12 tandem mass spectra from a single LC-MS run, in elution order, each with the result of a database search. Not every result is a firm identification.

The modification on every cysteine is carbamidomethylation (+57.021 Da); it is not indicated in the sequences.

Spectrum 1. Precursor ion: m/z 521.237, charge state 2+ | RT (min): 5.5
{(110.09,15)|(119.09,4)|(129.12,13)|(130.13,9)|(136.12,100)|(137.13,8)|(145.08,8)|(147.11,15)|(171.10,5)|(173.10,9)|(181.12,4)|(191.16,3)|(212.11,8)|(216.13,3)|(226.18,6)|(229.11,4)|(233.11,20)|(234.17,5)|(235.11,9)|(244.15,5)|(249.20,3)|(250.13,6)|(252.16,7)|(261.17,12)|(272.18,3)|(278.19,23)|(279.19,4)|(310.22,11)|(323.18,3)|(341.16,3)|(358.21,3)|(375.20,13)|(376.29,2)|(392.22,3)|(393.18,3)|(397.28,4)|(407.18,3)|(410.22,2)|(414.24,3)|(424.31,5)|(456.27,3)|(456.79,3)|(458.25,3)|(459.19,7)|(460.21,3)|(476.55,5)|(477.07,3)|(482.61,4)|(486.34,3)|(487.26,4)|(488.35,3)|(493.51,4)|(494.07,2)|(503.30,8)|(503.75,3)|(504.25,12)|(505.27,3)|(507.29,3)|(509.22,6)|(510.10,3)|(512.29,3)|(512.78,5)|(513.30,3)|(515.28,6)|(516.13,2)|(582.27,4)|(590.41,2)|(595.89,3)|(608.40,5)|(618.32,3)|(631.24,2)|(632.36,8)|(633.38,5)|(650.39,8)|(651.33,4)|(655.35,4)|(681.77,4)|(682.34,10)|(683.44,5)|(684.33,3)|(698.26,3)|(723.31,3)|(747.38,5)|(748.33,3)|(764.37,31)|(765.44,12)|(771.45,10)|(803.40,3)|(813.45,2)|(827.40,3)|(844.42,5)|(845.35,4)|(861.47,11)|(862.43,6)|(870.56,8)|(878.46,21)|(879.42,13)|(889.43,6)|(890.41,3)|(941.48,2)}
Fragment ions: {"147.11": "y1", "310.22": "y2", "424.31": "y3", "650.39": "y5", "764.37": "y6", "878.46": "y7", "278.19": "b2", "392.22": "b3", "618.32": "b5", "129.12": "y1-H2O", "632.36": "y5-H2O", "747.38": "y6-NH3", "861.47": "y7-NH3", "261.17": "b2-NH3", "375.20": "b3-NH3", "250.13": "a2", "504.25": "b4-NH3 or y4-NH3", "376.29": "b3-NH3 isotope", "651.33": "y5 isotope", "748.33": "y6-NH3 isotope", "765.44": "y6 isotope", "862.43": "y7-NH3 isotope", "879.42": "y7 isotope"}
Best match: YNNEPNYK, almost certain
Monoisotopic mass: 1040.4563 Da
Explained intensity: 35%
Backbone bonds with an ion: 6 of 7
Organism: Nitrosopumilus maritimus

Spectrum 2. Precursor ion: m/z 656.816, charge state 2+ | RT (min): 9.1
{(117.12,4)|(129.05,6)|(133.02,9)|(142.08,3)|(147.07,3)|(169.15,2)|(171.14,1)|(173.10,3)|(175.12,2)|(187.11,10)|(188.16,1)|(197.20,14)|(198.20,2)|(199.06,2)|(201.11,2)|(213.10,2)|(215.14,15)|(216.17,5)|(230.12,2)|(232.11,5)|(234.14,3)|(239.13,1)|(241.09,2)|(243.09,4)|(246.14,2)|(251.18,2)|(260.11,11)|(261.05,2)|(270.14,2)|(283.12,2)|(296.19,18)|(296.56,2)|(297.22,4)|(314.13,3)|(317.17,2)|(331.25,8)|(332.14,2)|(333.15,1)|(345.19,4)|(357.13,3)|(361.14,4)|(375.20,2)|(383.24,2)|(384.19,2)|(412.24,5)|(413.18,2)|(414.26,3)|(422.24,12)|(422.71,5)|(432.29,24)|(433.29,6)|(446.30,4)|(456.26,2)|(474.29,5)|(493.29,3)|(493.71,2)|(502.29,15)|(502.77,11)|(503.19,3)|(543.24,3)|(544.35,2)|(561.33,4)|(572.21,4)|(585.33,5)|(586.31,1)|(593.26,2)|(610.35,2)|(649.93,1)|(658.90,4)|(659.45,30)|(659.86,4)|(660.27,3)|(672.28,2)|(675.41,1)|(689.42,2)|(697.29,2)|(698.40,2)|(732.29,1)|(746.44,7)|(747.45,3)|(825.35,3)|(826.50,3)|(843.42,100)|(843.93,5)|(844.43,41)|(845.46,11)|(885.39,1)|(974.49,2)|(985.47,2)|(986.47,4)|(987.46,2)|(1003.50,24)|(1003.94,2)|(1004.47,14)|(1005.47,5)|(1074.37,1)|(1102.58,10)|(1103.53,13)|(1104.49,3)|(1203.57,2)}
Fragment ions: -
Best match: unidentified

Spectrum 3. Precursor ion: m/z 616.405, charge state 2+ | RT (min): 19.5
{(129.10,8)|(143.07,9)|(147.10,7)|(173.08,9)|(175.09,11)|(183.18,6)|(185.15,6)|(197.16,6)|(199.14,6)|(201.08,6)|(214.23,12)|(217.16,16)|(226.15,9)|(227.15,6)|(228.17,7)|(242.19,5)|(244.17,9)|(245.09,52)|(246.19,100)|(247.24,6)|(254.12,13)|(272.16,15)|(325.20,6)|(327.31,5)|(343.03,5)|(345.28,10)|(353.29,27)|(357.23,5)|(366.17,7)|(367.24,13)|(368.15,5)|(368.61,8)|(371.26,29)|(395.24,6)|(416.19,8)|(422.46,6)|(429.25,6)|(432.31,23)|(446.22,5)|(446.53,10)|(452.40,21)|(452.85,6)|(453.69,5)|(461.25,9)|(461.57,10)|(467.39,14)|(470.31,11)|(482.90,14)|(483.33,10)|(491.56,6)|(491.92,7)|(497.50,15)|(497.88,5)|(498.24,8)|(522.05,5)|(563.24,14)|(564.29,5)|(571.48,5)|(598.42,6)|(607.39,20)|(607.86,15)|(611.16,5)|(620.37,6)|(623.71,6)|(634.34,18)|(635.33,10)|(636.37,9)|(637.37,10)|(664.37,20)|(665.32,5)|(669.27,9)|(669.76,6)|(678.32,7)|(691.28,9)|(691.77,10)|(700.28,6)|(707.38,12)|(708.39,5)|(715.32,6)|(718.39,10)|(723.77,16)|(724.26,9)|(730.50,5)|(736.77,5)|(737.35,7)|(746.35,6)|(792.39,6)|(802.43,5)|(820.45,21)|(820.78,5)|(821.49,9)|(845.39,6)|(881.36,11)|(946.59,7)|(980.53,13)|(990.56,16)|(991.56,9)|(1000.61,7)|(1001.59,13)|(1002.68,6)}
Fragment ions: -
Best match: no reliable match

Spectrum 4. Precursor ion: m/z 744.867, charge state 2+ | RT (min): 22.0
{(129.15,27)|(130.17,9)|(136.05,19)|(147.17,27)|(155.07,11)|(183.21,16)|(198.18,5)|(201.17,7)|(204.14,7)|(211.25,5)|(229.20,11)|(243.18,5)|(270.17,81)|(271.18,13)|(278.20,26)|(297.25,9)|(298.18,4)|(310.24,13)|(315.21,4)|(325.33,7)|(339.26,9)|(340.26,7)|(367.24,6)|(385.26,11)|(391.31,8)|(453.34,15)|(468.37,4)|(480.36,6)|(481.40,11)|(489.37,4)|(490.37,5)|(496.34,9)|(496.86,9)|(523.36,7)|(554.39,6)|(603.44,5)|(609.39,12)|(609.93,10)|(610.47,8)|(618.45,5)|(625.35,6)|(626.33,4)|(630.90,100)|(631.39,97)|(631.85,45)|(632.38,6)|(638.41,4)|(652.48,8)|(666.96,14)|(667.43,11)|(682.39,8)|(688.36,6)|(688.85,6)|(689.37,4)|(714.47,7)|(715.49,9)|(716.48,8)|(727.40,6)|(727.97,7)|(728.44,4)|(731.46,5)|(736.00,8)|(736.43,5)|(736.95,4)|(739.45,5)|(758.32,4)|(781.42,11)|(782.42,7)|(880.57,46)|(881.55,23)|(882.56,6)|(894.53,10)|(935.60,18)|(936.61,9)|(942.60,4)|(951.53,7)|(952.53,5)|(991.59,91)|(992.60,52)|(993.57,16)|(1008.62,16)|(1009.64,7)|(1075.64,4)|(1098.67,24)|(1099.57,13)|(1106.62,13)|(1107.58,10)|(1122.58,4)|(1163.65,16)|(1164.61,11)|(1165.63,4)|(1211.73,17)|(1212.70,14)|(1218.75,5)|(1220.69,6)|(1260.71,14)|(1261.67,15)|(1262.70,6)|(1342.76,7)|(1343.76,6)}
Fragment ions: {"147.17": "y1", "310.24": "y2", "523.36": "y4", "652.48": "y5", "781.42": "y6", "894.53": "y7", "991.59": "y8", "496.34": "y8²⁺", "1106.62": "y9", "1163.65": "y10", "1260.71": "y11", "630.90": "y11²⁺", "688.36": "y12²⁺", "229.20": "b2", "1342.76": "b12", "129.15": "y1-H2O", "211.25": "b2-H2O", "480.36": "b5-H2O", "201.17": "a2", "736.00": "precursor-H2O²⁺", "136.05": "imm Y", "782.42": "y6 isotope", "992.60": "y8 isotope", "1107.58": "y9 isotope", "1164.61": "y10 isotope", "1343.76": "b12 isotope"}
Best match: IDPGDPIEENVYK, almost certain
Monoisotopic mass: 1487.7144 Da
Explained intensity: 36%
Backbone bonds with an ion: 11 of 12
Organism: Nitrosopumilus maritimus

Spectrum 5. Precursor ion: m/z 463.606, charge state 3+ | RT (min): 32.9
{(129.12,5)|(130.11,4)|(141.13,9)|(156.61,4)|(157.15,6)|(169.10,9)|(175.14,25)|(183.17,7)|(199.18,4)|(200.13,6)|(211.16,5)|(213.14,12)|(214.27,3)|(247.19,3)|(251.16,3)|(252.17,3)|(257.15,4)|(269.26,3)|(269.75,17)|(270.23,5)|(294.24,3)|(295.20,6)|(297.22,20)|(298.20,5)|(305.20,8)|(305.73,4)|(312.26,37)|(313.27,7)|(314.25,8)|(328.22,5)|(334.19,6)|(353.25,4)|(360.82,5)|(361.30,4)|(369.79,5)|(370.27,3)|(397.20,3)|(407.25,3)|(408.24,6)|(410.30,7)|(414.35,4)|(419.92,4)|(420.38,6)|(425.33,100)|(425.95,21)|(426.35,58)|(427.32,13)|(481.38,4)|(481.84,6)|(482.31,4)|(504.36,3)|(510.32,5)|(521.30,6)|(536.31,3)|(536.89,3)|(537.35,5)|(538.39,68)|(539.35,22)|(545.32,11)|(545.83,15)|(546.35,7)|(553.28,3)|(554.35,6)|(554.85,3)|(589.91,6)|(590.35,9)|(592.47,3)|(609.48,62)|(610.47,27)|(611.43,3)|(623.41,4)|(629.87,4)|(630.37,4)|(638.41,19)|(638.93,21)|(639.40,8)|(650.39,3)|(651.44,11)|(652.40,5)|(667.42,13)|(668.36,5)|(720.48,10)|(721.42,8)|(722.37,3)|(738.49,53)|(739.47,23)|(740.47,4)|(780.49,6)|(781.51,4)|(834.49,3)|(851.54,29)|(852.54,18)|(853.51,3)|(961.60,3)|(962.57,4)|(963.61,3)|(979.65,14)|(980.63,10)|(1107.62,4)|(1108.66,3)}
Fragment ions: {"175.14": "y1", "312.26": "y2", "425.33": "y3", "213.14": "y3²⁺", "609.48": "y5", "738.49": "y6", "369.79": "y6²⁺", "979.65": "y8", "1107.62": "y9", "554.35": "y9²⁺", "589.91": "y10²⁺", "638.41": "y11²⁺", "211.16": "b2", "410.30": "b4", "651.44": "b6", "780.49": "b7", "294.24": "y2-H2O", "295.20": "y2-NH3", "720.48": "y6-H2O", "183.17": "a2", "269.75": "y4²⁺ or b5²⁺", "538.39": "y4 or b5", "851.54": "y7 or b8", "610.47": "y5 isotope", "652.40": "b6 isotope", "739.47": "y6 isotope", "980.63": "y8 isotope", "1108.66": "y9 isotope"}
Best match: IPAQQLEALLHR, almost certain
Monoisotopic mass: 1387.7936 Da
Explained intensity: 54%
Backbone bonds with an ion: 9 of 11
Organism: Nitrosopumilus maritimus

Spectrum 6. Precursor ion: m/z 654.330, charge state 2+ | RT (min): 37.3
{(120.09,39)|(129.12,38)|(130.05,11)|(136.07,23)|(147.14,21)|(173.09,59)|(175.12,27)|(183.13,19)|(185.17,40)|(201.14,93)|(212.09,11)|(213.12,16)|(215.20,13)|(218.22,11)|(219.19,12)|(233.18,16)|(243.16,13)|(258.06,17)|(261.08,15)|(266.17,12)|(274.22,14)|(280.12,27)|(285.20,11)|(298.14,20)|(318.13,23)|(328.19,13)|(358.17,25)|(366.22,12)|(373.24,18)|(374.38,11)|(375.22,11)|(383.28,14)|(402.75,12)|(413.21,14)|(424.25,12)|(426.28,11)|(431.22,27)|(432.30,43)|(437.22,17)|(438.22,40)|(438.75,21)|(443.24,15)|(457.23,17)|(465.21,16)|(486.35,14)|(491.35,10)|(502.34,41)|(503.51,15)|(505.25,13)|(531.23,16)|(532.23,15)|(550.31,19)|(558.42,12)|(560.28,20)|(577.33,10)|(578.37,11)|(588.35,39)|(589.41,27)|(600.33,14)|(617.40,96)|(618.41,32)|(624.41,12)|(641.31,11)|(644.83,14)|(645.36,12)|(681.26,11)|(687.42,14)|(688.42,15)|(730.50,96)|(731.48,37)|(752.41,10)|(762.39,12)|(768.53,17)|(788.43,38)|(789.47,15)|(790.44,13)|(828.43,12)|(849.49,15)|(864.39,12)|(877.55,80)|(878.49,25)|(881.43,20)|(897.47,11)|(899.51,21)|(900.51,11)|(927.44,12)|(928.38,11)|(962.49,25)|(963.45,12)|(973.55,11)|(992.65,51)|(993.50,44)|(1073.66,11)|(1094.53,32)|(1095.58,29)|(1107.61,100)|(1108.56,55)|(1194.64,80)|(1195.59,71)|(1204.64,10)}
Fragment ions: {"175.12": "y1", "274.22": "y2", "373.24": "y3", "502.34": "y4", "617.40": "y5", "730.50": "y6", "877.55": "y7", "992.65": "y8", "1107.61": "y9", "1194.64": "y10", "201.14": "b2", "431.22": "b4", "578.37": "b5", "600.33": "y5-NH3", "183.13": "b2-H2O", "298.14": "b3-H2O", "413.21": "b4-H2O", "560.28": "b5-H2O", "788.43": "b7-H2O", "173.09": "a2", "645.36": "precursor-H2O²⁺", "120.09": "imm F", "503.51": "y4 isotope", "618.41": "y5 isotope", "731.48": "y6 isotope", "789.47": "b7-H2O isotope", "878.49": "y7 isotope", "1108.56": "y9 isotope", "1195.59": "y10 isotope"}
Best match: LSDDFIDEVVR, almost certain
Monoisotopic mass: 1306.6405 Da
Explained intensity: 50%
Backbone bonds with an ion: 10 of 10
Organism: Nitrosopumilus maritimus

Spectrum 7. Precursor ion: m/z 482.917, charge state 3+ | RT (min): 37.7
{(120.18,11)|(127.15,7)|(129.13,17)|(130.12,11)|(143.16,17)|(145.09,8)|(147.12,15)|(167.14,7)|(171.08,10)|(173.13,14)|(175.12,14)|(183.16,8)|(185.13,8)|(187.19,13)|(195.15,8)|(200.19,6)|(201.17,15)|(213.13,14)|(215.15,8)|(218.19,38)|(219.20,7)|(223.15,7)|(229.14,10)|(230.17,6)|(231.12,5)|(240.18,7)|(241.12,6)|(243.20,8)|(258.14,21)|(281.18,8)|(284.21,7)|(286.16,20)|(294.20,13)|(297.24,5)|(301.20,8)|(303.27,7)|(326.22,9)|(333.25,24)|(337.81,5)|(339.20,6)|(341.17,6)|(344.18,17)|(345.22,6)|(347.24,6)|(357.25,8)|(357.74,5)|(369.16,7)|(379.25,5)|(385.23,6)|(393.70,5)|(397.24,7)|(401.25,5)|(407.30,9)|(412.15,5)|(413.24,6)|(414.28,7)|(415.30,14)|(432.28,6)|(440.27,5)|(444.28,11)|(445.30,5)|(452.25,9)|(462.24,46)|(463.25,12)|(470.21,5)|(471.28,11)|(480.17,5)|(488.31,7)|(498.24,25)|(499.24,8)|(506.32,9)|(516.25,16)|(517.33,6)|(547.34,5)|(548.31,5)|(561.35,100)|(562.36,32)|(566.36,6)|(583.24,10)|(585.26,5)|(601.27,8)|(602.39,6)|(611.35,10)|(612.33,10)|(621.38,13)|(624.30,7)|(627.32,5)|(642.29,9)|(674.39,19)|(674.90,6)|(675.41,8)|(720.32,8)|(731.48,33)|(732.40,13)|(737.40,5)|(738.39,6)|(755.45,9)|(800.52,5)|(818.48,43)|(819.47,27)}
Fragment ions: {"147.12": "y1", "218.19": "y2", "333.25": "y3", "462.24": "y4", "561.35": "y5", "281.18": "y5²⁺", "674.39": "y6", "731.48": "y7", "818.48": "y8", "173.13": "b2", "286.16": "b3", "415.30": "b4", "516.25": "b5", "129.13": "y1-H2O", "200.19": "y2-H2O", "201.17": "y2-NH3", "397.24": "b4-H2O", "498.24": "b5-H2O", "611.35": "b6-H2O", "145.09": "a2", "258.14": "a3", "463.25": "y4 isotope", "499.24": "b5-H2O isotope", "517.33": "b5 isotope", "562.36": "y5 isotope", "732.40": "y7 isotope", "819.47": "y8 isotope"}
Best match: DGLETISGIVEDAK, almost certain
Monoisotopic mass: 1445.7250 Da
Explained intensity: 51%
Backbone bonds with an ion: 12 of 13
Organism: Nitrosopumilus maritimus

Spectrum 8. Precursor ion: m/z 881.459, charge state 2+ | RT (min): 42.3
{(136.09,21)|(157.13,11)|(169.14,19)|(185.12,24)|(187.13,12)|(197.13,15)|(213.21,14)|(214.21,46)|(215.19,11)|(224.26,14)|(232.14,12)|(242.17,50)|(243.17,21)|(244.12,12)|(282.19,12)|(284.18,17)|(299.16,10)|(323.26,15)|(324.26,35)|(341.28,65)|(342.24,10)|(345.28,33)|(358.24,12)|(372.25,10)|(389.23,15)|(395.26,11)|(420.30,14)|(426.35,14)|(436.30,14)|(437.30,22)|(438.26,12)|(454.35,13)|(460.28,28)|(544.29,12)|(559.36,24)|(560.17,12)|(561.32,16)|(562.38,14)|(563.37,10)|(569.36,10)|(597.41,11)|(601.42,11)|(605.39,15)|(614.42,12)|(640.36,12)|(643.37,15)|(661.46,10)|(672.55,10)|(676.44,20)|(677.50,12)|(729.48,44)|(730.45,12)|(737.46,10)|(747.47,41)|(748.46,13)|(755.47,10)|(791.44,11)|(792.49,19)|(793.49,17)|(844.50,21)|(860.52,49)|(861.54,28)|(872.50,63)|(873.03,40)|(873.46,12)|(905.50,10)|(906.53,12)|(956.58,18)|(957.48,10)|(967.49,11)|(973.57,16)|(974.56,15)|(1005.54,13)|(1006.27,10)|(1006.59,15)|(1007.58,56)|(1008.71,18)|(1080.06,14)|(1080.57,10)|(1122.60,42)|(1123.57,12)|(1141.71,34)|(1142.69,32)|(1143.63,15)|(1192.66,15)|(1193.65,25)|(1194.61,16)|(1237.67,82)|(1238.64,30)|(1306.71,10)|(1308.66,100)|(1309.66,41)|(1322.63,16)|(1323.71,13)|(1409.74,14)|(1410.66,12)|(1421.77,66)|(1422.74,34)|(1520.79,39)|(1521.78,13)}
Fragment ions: {"232.14": "y2", "345.28": "y3", "460.28": "y4", "559.36": "y5", "672.55": "y6", "729.48": "y7", "844.50": "y8", "1007.58": "y9", "1122.60": "y10", "1237.67": "y11", "1308.66": "y12", "1421.77": "y13", "1520.79": "y14", "242.17": "b2", "341.28": "b3", "454.35": "b4", "640.36": "b6", "755.47": "b7", "157.13": "y1-H2O", "224.26": "b2-H2O", "323.26": "b3-H2O", "324.26": "b3-NH3", "436.30": "b4-H2O", "437.30": "b4-NH3", "737.46": "b7-H2O", "214.21": "a2", "426.35": "a4", "1005.54": "a9", "872.50": "precursor-H2O²⁺", "136.09": "imm Y", "560.17": "y5 isotope", "730.45": "y7 isotope", "1008.71": "y9 isotope", "1123.57": "y10 isotope", "1238.64": "y11 isotope", "1309.66": "y12 isotope", "1422.74": "y13 isotope", "1521.78": "y14 isotope"}
Best match: QLVLADDYDGLVDLGR, almost certain
Monoisotopic mass: 1760.8945 Da
Explained intensity: 54%
Backbone bonds with an ion: 13 of 15
Organism: Nitrosopumilus maritimus

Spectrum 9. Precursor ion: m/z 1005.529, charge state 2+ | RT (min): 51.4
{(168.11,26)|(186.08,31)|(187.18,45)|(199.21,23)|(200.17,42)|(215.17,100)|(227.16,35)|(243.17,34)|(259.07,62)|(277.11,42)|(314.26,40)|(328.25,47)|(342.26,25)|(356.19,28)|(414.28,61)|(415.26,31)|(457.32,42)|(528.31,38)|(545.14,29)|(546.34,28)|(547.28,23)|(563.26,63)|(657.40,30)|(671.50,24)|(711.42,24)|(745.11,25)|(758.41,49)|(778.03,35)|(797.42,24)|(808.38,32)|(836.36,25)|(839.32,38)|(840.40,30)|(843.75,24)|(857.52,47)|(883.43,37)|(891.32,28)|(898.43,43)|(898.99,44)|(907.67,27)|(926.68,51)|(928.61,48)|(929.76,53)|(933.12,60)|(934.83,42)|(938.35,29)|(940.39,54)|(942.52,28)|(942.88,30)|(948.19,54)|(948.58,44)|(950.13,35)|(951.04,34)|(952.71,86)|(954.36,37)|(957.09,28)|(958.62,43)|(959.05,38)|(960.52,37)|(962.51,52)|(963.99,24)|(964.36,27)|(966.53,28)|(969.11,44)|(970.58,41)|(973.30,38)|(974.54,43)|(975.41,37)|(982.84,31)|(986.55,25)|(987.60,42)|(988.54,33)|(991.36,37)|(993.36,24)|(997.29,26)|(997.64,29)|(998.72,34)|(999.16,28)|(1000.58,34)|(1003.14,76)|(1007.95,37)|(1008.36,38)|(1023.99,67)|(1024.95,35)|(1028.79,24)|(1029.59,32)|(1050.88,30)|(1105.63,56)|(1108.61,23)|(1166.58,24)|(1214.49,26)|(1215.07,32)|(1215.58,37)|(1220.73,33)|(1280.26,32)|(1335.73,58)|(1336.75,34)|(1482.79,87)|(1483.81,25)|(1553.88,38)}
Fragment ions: {"414.28": "y4", "671.50": "y6", "758.41": "y7", "857.52": "y8", "958.62": "y9", "1105.63": "y10", "1220.73": "y11", "1335.73": "y12", "1482.79": "y13", "1553.88": "y14", "898.43": "y16²⁺", "215.17": "b2", "328.25": "b3", "457.32": "b4", "528.31": "b5", "657.40": "b6-H2O", "187.18": "a2", "997.29": "precursor-NH3²⁺", "1336.75": "y12 isotope", "1483.81": "y13 isotope"}
Best match: TLLEAFDDFTVSEKPIGK, highly likely
Monoisotopic mass: 2009.0357 Da
Explained intensity: 24%
Backbone bonds with an ion: 12 of 17

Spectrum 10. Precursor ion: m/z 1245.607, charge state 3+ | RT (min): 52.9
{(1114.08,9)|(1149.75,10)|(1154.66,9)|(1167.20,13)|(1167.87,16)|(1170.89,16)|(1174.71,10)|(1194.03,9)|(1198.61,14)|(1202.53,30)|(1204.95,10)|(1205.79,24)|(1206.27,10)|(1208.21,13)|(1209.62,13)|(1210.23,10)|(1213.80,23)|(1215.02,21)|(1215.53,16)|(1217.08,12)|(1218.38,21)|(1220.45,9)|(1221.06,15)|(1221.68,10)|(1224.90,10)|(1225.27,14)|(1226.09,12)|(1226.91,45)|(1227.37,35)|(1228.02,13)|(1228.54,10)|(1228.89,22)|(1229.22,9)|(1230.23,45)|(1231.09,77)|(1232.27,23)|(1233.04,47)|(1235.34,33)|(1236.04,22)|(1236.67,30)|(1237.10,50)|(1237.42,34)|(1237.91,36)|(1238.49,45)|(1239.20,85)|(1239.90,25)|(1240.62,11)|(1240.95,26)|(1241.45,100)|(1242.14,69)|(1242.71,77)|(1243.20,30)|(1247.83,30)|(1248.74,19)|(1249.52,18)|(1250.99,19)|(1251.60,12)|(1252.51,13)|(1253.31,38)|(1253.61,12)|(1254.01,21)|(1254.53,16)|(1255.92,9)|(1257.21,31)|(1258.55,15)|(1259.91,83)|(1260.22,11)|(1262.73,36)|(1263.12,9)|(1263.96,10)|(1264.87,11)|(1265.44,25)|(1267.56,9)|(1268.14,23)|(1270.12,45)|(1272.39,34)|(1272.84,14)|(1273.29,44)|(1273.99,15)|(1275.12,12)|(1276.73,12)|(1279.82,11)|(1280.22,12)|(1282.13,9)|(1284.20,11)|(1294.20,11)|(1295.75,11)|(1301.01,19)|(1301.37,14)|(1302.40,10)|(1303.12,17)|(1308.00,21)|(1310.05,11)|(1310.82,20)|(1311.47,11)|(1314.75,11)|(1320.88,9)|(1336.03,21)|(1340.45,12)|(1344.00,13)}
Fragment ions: {"1242.71": "y11", "1231.09": "y22²⁺"}
Best match: FDSRGNVLINGTKGVQFVQESTDSINSGFDEVM[+15.9949]K, about even

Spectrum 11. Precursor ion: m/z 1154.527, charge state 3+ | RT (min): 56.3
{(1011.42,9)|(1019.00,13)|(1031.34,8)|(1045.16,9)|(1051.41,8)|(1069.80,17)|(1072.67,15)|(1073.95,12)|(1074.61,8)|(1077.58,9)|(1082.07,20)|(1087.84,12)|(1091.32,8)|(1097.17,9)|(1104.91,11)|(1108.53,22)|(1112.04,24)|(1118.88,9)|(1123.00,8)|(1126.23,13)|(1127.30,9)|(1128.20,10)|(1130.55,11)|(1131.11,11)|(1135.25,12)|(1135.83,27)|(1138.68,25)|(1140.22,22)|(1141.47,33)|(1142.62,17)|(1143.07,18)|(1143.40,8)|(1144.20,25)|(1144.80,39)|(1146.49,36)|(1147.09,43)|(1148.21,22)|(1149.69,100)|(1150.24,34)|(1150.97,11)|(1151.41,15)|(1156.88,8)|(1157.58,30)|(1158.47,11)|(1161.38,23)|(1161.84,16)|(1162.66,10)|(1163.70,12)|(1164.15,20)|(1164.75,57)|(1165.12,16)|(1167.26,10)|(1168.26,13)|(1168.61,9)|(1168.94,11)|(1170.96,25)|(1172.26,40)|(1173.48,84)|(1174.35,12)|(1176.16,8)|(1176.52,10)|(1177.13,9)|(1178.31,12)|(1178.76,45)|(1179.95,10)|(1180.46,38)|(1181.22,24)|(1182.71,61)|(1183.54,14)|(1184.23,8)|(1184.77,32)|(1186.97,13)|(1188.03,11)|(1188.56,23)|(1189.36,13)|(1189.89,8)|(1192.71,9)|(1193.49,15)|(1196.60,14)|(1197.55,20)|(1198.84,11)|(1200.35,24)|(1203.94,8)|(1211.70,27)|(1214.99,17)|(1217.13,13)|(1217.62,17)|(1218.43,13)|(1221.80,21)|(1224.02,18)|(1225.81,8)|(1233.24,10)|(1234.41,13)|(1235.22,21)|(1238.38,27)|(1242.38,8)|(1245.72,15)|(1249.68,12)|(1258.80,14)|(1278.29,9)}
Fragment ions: -
Best match: unassigned

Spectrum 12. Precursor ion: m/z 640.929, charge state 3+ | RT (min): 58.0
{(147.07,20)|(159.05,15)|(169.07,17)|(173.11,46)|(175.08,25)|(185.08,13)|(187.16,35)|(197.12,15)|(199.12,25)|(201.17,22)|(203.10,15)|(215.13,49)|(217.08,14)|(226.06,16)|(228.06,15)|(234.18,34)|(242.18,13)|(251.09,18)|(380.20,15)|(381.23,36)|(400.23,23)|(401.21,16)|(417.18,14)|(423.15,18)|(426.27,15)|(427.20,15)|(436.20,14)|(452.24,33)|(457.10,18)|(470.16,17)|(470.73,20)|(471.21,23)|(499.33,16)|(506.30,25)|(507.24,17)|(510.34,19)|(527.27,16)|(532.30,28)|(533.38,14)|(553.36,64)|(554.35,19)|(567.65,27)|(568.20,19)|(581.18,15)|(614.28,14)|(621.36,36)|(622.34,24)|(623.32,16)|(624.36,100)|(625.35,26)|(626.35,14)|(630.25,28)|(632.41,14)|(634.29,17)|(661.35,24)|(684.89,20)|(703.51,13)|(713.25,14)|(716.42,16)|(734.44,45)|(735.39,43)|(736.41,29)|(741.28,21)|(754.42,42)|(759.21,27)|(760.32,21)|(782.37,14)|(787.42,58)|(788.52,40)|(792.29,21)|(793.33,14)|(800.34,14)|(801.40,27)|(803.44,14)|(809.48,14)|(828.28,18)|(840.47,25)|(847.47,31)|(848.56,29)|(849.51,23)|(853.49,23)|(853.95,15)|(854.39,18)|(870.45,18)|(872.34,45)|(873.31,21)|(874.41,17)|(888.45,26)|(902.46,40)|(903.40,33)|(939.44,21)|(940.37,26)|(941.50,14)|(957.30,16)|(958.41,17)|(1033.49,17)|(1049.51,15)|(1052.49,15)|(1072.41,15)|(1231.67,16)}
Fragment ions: -
Best match: not identified

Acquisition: The sample analysed here came from Nitrosopumilus maritimus SCM1. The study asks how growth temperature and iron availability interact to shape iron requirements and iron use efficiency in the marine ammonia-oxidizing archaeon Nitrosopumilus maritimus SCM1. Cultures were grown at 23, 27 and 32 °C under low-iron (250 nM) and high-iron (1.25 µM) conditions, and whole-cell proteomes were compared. Conditions of this sample: strain: SCM1; material: whole cells; medium: trace metal clean medium with 1 mM ammonia. Protein cleavage by trypsin. Mass spectrometer: Orbitrap Fusion. Fragment m/z values are accurate only to about 0.5.